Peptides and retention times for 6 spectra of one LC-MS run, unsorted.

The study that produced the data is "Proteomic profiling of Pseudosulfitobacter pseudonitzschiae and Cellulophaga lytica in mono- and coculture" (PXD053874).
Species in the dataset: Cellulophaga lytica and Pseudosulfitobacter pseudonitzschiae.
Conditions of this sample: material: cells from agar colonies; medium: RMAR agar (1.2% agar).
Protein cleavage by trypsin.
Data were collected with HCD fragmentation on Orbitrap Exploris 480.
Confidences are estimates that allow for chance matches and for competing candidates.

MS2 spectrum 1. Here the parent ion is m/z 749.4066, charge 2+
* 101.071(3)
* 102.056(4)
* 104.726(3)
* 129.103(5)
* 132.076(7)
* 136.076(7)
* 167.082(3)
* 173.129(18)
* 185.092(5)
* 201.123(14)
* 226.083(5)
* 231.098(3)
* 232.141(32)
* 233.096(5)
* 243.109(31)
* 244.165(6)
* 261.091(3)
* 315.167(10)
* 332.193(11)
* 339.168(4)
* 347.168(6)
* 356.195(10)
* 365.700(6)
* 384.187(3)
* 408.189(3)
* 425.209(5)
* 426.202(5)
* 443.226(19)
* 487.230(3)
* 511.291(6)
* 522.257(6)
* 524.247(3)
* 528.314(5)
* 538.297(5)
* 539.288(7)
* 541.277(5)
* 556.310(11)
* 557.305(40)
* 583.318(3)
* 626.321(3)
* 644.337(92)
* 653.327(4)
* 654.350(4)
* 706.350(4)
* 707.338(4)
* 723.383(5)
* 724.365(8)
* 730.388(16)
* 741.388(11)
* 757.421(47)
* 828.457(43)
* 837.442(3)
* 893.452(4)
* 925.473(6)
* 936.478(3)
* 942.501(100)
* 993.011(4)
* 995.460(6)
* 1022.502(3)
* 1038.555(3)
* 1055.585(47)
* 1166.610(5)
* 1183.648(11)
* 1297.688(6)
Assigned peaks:
ion	m/z
y2+	232.141
y3+	347.168
y5+	557.305
y6+	644.337
y7+	757.421
y8+	828.457
y9+	942.501
y10+	1055.585
y11+	1183.648
y12+	1297.688
b2+	201.123
b3+	315.167
b4+	443.226
b5+	556.310
b7+	741.388
b10+	1038.555
y6-H2O+	626.321
y9-NH3+	925.473
y11-NH3+	1166.610
y11-H2O++	583.318
b4-NH3+	426.202
b5-H2O+	538.297
b5-NH3+	539.288
b6-NH3+	653.327
b7-H2O+	723.383
b7-NH3+	724.365
b8-NH3+	837.442
a2+	173.129
a5+	528.314
internal SP-H2O	167.082
internal SP	185.092
internal NQ	243.109
internal LNQ	356.195
immonium Q	101.071
ID: SLNQLNAISPIDGR
Confidence in the match: firm
RT: 29.4 min

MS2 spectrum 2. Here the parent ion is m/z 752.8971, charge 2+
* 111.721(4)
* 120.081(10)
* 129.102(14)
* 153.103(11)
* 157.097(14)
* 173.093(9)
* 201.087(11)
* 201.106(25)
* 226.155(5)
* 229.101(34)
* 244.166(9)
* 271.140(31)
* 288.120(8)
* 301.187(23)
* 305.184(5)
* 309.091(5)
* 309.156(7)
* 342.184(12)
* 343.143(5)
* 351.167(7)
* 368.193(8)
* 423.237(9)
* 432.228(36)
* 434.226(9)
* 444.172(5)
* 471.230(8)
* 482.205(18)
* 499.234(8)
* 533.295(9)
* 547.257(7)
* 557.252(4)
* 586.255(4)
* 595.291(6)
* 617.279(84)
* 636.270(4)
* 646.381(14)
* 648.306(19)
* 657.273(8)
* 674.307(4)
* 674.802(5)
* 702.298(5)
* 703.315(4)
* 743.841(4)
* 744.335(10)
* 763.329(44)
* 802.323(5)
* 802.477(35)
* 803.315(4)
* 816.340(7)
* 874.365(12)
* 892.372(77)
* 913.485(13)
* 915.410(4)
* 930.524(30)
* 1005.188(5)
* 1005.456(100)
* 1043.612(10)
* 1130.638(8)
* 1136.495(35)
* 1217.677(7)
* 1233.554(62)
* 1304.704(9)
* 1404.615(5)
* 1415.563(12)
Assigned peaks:
ion	m/z
y3+	305.184
y4+	434.226
y5+	533.295
y6+	646.381
y8+	802.477
y9+	930.524
y10+	1043.612
y11+	1130.638
y12+	1217.677
y13+	1304.704
b2+	201.087
b3+	288.120
b7+	703.315
y1-H2O+	129.102
y9-NH3+	913.485
b5-H2O+	444.172
b6-H2O+	557.252
a2+	173.093
ID: AESSSIQGVIVESAK
Confidence in the match: firm
Likely interfering peptide: VGNPMLEDTDMGPK (2+, m/z 752.35): b2+ 157.097, y2+ 244.166, b3+ 271.140, y3+ 301.187, b4+ 368.193, y4+ 432.228, b5+ 499.234, y5+ 547.257, y6+ 648.306, y7+ 763.329, y8+ 892.372, y9+ 1005.456, y10+ 1136.495, y11+ 1233.554, y13+ 1404.615
RT: 26.5 min

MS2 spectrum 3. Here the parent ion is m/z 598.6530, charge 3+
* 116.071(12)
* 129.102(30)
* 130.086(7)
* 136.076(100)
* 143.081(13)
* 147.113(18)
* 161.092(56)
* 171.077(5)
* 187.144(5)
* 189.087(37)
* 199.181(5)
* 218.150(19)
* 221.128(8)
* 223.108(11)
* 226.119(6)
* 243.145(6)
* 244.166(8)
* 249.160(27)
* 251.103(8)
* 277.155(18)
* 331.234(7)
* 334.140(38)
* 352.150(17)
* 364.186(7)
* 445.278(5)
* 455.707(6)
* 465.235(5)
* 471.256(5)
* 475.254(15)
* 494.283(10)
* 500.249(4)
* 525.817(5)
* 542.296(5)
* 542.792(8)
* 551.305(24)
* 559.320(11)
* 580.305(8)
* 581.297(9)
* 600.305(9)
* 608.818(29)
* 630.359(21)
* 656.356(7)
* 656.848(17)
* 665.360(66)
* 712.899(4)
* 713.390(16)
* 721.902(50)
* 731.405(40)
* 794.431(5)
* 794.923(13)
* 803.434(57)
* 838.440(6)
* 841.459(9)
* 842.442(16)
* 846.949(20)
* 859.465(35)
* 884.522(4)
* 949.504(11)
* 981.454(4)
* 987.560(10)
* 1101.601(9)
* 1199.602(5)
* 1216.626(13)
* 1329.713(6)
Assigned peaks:
ion	m/z
y1+	147.113
y2+	218.150
y3+	331.234
y4+	445.278
y5+	559.320
y6+	630.359
y7+	731.405
y8+	859.465
y9+	987.560
y9++	494.283
y10+	1101.601
y10++	551.305
y11+	1216.626
y11++	608.818
y12+	1329.713
y12++	665.360
y13++	721.902
y14++	803.434
y15++	846.949
b2+	189.087
b3+	352.150
b4+	465.235
y1-H2O+	129.102
y1-NH3+	130.086
y5-NH3+	542.296
y7-H2O+	713.390
y8-H2O+	841.459
y8-NH3+	842.442
y10-NH3++	542.792
y11-NH3+	1199.602
y11-NH3++	600.305
y12-H2O++	656.356
y12-NH3++	656.848
y13-H2O++	712.899
y14-H2O++	794.431
y14-NH3++	794.923
y15-NH3++	838.440
b2-H2O+	171.077
b3-H2O+	334.140
a2+	161.092
internal SY-CO	223.108
internal NK	243.145
internal YL-CO	249.160
internal SY	251.103
internal YL	277.155
internal SYL	364.186
internal LDNK	471.256
immonium Y	136.076
ID: TSYLLDNKQTANNLAK
Confidence in the match: firm
RT: 20.6 min

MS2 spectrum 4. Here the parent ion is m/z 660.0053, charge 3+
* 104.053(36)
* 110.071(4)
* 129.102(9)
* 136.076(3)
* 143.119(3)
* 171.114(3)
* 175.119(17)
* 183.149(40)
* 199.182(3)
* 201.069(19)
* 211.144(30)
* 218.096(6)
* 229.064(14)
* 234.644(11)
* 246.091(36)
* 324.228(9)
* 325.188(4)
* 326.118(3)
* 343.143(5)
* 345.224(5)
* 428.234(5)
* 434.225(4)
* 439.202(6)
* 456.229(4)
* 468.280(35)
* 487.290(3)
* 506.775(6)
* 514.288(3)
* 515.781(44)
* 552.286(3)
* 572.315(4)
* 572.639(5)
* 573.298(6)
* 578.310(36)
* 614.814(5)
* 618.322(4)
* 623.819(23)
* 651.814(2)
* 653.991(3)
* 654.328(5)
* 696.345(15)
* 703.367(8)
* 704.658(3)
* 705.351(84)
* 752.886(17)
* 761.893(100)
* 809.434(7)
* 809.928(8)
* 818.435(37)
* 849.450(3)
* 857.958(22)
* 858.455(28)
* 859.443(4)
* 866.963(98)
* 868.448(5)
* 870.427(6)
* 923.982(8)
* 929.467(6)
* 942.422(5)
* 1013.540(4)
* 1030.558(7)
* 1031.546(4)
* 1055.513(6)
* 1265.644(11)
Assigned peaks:
ion	m/z
y1+	175.119
y3+	468.280
y3++	234.644
y8+	1030.558
y8++	515.781
y9++	573.298
y10++	623.819
y11++	705.351
y12++	761.893
y13++	818.435
y14++	866.963
y14+++	578.310
y15++	923.982
b2+	246.091
b3+	343.143
b4+	456.229
y8-H2O++	506.775
y10-H2O++	614.814
y11-H2O++	696.345
y12-H2O++	752.886
y13-H2O++	809.434
y13-NH3++	809.928
y14-H2O++	857.958
y14-NH3++	858.455
b2-NH3+	229.064
b3-NH3+	326.118
b4-NH3+	439.202
b5-NH3+	552.286
a2+	218.096
a4+	428.234
parent-NH3+++	654.328
internal PL-CO	183.149
internal PL	211.144
internal PLL	324.228
internal NPL	325.188
internal PLLY	487.290
internal PLLYTD	703.367
immonium M	104.053
immonium H	110.071
immonium Y	136.076
ID: MNPLLYTDGYKVDHRR
Confidence in the match: firm
RT: 22.9 min

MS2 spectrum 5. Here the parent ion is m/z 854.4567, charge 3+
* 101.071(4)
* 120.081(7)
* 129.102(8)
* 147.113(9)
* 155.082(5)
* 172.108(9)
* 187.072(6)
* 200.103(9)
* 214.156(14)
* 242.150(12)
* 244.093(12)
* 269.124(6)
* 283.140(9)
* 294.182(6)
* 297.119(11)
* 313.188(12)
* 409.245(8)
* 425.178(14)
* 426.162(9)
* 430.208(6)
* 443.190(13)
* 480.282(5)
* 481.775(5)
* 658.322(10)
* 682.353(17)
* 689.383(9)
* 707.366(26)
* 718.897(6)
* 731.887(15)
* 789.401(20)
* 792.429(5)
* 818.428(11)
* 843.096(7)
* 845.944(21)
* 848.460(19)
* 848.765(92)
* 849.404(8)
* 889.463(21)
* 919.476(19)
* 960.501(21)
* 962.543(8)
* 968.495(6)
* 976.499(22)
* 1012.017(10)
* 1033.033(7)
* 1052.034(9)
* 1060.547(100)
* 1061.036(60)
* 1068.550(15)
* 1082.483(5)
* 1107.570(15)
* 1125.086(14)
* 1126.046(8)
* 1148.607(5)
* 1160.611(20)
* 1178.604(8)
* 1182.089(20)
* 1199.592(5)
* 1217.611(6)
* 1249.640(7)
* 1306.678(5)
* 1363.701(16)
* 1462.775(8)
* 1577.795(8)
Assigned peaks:
ion	m/z
y1+	147.113
y6+	689.383
y7+	818.428
y8+	889.463
y9+	960.501
y10+	1107.570
y11+	1178.604
y12+	1249.640
y18++	968.495
y19++	1033.033
y20++	1068.550
y21++	1125.086
y22++	1160.611
b2+	242.150
b3+	313.188
y1-H2O+	129.102
b4-NH3+	409.245
b5-NH3+	480.282
b14-H2O++	718.897
b15-H2O++	792.429
a1+	101.071
a2+	214.156
parent-H2O+++	848.460
immonium F	120.081
ID: QLALAEEAKKTEAAFAAETAEQIK
Confidence in the match: firm
RT: 37.3 min

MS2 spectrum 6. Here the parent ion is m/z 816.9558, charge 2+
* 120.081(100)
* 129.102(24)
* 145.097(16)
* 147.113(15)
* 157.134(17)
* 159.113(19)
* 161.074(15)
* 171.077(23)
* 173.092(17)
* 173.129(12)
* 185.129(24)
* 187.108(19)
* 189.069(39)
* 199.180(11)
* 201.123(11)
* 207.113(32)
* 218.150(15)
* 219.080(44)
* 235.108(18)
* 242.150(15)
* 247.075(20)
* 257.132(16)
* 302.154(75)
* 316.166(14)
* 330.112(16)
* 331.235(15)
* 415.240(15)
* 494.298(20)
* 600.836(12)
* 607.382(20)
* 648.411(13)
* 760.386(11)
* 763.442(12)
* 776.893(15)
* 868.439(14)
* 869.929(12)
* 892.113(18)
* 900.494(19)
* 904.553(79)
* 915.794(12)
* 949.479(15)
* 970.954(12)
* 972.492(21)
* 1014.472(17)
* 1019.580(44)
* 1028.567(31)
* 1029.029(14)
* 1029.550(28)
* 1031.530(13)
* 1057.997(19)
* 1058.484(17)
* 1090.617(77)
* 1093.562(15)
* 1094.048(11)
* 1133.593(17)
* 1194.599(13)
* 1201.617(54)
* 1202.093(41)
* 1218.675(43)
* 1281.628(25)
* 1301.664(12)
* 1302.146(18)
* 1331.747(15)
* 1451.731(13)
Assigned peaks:
ion	m/z
y1+	147.113
y3+	331.235
y4+	494.298
y5+	607.382
y8+	904.553
y9+	1019.580
y10+	1090.617
y11+	1218.675
b2+	189.069
b3+	302.154
b4+	415.240
y1-H2O+	129.102
y11-H2O++	600.836
a2+	161.074
ID: GMLLQADPTVIYALK
Confidence in the match: good
Likely interfering peptide: VSFSSSDADTGLSYMHDLGFIAK (3+, m/z 816.72): b2+ 187.108, y2+ 218.150, y6+ 648.411, y8+ 900.494, y9+ 1031.530, y10+ 1194.599, y11+ 1281.628, y13+ 1451.731
RT: 40.8 min